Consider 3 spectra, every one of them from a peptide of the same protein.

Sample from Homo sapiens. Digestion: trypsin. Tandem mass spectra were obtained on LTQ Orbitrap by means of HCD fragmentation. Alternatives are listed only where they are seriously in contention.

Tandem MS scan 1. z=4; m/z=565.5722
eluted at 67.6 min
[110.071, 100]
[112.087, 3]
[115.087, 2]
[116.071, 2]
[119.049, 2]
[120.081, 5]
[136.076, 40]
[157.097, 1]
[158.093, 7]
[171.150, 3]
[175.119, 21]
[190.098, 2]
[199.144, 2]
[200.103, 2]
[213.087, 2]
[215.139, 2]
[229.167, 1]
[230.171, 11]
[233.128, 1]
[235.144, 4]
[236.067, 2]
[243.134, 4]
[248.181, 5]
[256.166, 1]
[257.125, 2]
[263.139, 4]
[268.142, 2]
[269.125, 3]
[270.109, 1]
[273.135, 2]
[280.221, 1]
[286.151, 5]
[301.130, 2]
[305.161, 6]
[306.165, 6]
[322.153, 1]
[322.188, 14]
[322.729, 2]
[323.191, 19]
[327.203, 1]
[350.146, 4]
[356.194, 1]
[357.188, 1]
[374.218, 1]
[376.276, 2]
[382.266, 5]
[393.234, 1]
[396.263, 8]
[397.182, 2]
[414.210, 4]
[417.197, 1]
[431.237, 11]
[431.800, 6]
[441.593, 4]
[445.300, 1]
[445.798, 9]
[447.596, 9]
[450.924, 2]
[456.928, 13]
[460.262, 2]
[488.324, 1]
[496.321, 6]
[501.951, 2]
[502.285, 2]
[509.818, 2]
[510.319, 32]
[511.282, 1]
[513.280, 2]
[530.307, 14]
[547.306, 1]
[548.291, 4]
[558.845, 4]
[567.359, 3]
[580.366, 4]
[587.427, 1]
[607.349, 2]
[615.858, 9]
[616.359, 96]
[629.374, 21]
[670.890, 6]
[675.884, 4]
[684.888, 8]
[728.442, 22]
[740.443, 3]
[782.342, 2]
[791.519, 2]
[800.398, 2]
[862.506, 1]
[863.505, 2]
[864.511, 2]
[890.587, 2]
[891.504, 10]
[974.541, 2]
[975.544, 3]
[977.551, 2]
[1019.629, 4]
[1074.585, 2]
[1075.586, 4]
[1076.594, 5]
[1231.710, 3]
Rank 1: [TMT6plex]-K[TMT6plex]GFVEPDHYVVVGAQR (0.99)
Peaks accounted for: H immonium 110.07 | R-NH3 immonium 112.09 | F immonium 120.08 | Y immonium 136.08 | internal VG 157.10 | y1-NH3 158.09 | internal VV-CO 171.15 | y1 175.12 | internal VV 199.14 | internal AQ 200.10 | internal PD 213.09 | intact tag 230.17 | internal YV-CO 235.14 | internal VVG 256.17 | internal GAQ 257.13 | internal YV 263.14 | internal HY-CO 273.14 | y2-NH3 286.15 | internal HY 301.13 | b2++ 322.73 | internal VVGA 327.20 | internal PDH 350.15 | internal VGAQ 356.19 | y3-NH3 357.19 | y3 374.22 | b3++ 396.26 | y4-NH3 414.21 | y4 431.24 | b4++ 445.80 | b8+++ 456.93 | b5++ 510.32 | b9+++ 511.28 | y5-NH3 513.28 | y5 530.31 | b6++ 558.85 | b1 587.43 | b7-H2O++ 607.35 | b7++ 616.36 | y6 629.37 | b8-H2O++ 675.88 | b8++ 684.89 | y7 728.44 | b3 791.52 | b4 890.59 | y8 891.50 | b5 1019.63 | b7 1231.71

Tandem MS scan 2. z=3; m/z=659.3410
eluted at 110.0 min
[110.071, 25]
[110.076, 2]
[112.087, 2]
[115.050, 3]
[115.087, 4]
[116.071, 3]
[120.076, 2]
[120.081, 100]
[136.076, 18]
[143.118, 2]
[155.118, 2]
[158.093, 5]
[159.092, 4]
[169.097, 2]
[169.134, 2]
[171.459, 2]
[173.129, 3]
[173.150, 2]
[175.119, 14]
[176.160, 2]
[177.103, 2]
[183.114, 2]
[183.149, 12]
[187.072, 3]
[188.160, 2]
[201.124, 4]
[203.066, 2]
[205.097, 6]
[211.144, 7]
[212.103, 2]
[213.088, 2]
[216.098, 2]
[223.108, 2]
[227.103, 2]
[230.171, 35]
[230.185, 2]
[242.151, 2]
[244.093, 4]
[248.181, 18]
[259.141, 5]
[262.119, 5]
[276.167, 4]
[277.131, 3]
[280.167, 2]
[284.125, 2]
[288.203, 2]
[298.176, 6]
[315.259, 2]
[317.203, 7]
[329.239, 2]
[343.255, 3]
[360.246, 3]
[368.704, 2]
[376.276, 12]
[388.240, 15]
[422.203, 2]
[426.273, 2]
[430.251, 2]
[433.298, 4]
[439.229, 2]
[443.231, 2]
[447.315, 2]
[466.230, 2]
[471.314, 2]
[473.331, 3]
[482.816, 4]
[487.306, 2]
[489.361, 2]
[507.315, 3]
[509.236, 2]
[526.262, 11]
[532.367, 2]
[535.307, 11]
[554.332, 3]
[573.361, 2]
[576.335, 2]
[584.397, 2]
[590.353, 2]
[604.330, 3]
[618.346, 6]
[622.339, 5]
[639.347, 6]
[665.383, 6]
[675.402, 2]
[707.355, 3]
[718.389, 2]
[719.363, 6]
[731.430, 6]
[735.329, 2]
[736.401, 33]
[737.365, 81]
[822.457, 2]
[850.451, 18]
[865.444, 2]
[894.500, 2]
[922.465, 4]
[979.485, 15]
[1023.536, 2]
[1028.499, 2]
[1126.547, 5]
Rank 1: [TMT6plex]-SAFSN[Deamidated]LFGGEPLSYTR (0.99)
Peaks accounted for: R-NH3 immonium 112.09 | internal GG 115.05 | F immonium 120.08 | Y immonium 136.08 | y1-NH3 158.09 | internal LS-CO 173.13 | y1 175.12 | internal FG-CO 177.10 | internal LS-H2O 183.11 | internal PL-CO 183.15 | internal GE 187.07 | internal LS 201.12 | internal SN[Deamidated] 203.07 | internal FG 205.10 | internal PL 211.14 | internal EP 227.10 | intact tag 230.17 | internal GGE 244.09 | y2-NH3 259.14 | internal FGG 262.12 | y2 276.17 | internal PLS-H2O 280.17 | internal GEP 284.13 | internal PLS 298.18 | b1 317.20 | a2 360.25 | y6++ 368.70 | b2 388.24 | y3-NH3 422.20 | y3 439.23 | a3 507.32 | y4-NH3 509.24 | y4 526.26 | b3 535.31 | b4-H2O 604.33 | b4 622.34 | y5 639.35 | y6-H2O 718.39 | b5-H2O 719.36 | y6 736.40 | b5 737.37 | a6 822.46 | b6 850.45 | y7 865.44 | y8 922.47 | y9 979.49 | y10 1126.55

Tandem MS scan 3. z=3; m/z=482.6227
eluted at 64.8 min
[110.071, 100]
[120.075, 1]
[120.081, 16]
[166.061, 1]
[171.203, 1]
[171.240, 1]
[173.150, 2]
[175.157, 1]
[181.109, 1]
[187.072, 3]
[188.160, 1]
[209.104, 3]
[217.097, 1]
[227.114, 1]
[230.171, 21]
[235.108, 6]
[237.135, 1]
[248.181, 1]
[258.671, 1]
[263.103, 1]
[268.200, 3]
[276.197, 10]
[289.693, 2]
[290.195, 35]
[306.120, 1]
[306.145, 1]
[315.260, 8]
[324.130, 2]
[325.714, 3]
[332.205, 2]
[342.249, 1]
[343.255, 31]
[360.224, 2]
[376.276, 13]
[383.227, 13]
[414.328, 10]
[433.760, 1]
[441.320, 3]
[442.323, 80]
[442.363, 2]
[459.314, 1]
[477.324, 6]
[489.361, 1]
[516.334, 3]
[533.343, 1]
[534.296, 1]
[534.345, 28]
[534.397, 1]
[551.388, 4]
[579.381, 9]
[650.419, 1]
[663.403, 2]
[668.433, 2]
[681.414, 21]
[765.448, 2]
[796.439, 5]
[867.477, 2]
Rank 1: [TMT6plex]-LVHAN[Deamidated]FGTK[TMT6plex] (0.99)
Peaks accounted for: H immonium 110.07 | F immonium 120.08 | internal HA-CO 181.11 | internal AN[Deamidated] 187.07 | internal HA 209.10 | intact tag 230.17 | internal N[Deamidated]F-CO 235.11 | internal VH 237.14 | y3-H2O++ 258.67 | internal N[Deamidated]F 263.10 | b3++ 290.20 | internal FGT 306.15 | a1 315.26 | internal HAN[Deamidated] 324.13 | b4++ 325.71 | y4-H2O++ 332.21 | b1 343.26 | y1 376.28 | b5++ 383.23 | a2 414.33 | b2 442.32 | y2-H2O 459.31 | y2 477.32 | y3-H2O 516.33 | y3 534.35 | a3 551.39 | b3 579.38 | b4 650.42 | y4-H2O 663.40 | y4 681.41 | b5 765.45 | y5 796.44 | y6 867.48

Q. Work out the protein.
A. Transferrin receptor protein 1 (TFRC, P02786).

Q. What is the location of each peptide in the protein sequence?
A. SAFSNLFGGEPLSYTR (7-22), LVHANFGTK (232-240), KGFVEPDHYVVVGAQR (394-409).

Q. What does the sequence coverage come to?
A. Of 760 residues, they cover 41 (5%).